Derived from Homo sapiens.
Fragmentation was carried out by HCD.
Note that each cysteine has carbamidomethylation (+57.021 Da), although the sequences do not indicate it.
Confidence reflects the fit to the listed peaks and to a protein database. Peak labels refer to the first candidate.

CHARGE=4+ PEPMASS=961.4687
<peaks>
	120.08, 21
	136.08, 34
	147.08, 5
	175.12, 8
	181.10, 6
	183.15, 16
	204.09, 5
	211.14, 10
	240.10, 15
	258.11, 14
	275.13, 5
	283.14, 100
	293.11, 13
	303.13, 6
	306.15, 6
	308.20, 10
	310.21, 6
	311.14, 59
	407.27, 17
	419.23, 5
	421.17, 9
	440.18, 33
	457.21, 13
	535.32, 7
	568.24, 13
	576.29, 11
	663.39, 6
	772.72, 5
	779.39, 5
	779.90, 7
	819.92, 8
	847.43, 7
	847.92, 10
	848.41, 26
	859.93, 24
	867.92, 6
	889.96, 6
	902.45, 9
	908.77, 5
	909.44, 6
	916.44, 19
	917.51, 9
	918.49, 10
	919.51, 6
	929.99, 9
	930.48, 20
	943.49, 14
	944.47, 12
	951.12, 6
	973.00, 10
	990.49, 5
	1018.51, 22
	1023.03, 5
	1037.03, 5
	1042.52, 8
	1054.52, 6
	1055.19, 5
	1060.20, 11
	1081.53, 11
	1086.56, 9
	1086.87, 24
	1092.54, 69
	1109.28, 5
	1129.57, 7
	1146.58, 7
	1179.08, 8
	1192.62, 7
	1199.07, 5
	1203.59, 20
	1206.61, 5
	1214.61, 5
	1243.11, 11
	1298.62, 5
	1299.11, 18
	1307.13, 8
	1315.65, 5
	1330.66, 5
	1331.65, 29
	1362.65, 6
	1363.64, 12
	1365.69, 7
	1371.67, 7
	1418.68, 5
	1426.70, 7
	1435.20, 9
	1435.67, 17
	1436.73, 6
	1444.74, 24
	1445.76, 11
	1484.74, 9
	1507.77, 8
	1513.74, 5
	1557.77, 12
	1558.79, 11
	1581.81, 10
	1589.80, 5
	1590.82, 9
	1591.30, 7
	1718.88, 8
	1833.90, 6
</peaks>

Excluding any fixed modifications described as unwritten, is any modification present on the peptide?
No modifications to list.

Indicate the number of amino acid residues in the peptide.
35 residues.

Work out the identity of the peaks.
y1 = 175.12 | y5 = 576.29 | y8 = 848.41 | y10 = 1018.51 | y11 = 1146.58 | y12 = 1203.59 | y13 = 1331.65 | y14 = 1444.74 | y15 = 1581.81 | y16 = 1718.88 | y16^2 = 859.93 | y17 = 1833.90 | y19^2 = 1042.52 | y22^2 = 1179.08 | y24^2 = 1243.11 | y25^2 = 1307.13 | y27^2 = 1435.20 | y28^2 = 1484.74 | y30^2 = 1589.80 | y30^3 = 1060.20 | y31^3 = 1092.54 | b2 = 311.14 | b3 = 440.18 | b4 = 568.24 | y9-H2O = 943.49 | y9-NH3 = 944.47 | y14-H2O = 1426.70 | y25-NH3^2 = 1298.62 | y26-NH3^2 = 1362.65 | a2 = 283.14 | int(PL-CO) = 183.15 | int(PL) = 211.14 | int(EQ-H2O) = 240.10 | int(EQ) = 258.11 | int(HH) = 275.13 | int(YE) = 293.11 | int(PPL) = 308.20 | int(PLV) = 310.21 | int(PPLV) = 407.27 | int(YEQ) = 421.17 | int(PPLVQ) = 535.32 | int(PPLVQQ) = 663.39 | Imm-F = 120.08 | Imm-Y = 136.08

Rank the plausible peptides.
- FYEQPPLVQQQGAGSEHIDHHIQGQGLSGQGLCAR [confident, 99%]

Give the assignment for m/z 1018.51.
m/z: 1018.51 | Ion: y10 | Description: the last 10 residues (GLSGQGLCAR), charge 1+